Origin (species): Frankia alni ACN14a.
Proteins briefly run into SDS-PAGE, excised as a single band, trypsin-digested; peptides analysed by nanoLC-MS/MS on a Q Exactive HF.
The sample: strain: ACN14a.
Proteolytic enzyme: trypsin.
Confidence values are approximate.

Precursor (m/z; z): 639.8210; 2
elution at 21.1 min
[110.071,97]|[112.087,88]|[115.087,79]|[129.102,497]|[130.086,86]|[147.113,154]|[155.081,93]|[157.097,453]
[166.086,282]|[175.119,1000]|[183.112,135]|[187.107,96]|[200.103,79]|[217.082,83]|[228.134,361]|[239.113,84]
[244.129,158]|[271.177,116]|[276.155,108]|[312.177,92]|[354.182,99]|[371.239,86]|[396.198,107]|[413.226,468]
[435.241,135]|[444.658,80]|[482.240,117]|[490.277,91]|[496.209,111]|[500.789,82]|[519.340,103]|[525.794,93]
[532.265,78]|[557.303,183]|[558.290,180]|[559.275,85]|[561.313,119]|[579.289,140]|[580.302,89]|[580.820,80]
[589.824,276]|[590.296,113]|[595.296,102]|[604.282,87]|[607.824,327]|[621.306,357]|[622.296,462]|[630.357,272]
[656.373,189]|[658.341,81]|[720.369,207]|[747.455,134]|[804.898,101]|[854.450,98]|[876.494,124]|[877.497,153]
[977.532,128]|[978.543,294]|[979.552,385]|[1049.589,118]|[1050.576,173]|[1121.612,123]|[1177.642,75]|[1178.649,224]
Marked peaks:
y1	175.119
y3	435.241
y5	621.306
y6	720.369
y10^2	590.296
b2	187.107
b5	559.275
b6	658.341
y3-CH4SO	371.239
y4-H2O	532.265
y5-CH4SO	557.303
y5-NH3	604.282
y6-CH4SO	656.373
y10-CH4SO^2	558.290
parent-CH4SO^2	607.824
immonium R-NH3	112.087
Suggested sequence: VSEDKVADLM[Oxidation]R
ID confidence: near certain, 99%
Mods: oxidation on M10 | Molecular formula: C52H91N15O20S | Theoretical neutral mass: 1277.6286 Da | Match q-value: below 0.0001 | Organism: Frankia alni